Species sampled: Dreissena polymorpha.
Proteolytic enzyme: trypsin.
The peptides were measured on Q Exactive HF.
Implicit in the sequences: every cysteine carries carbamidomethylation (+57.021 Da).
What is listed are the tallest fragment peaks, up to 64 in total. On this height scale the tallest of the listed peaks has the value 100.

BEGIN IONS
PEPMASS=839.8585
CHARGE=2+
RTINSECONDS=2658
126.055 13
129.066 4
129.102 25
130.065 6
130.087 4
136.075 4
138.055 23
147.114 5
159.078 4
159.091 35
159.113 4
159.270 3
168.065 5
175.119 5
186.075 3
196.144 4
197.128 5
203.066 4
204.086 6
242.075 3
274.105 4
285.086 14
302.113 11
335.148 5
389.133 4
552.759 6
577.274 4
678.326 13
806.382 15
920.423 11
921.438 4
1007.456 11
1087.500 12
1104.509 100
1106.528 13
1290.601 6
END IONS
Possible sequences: {"WDSGEPSNGATELCR": "very high"}
PTMs: only the fixed ones | Monoisotopic mass: 1677.7053 Da | Precursor mass error: -1.7 ppm | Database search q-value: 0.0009 | Protein match: C-type lectin domain-containing protein (DPMN_135408, A0A9D4G1U8) | Location: 227-241 | Taxon: Dreissena polymorpha | Precursor neutral mass: 1677.702 Da
Peak annotations: {"129.066": "internal GA", "159.091": "imm W", "175.119": "y1", "203.066": "internal DS", "274.105": "internal SGE", "302.113": "b2", "335.148": "y2", "389.133": "internal DSGE", "552.759": "y10++", "577.274": "y4", "678.326": "y5", "806.382": "y7", "920.423": "y8", "1007.456": "y9", "1104.509": "y10"}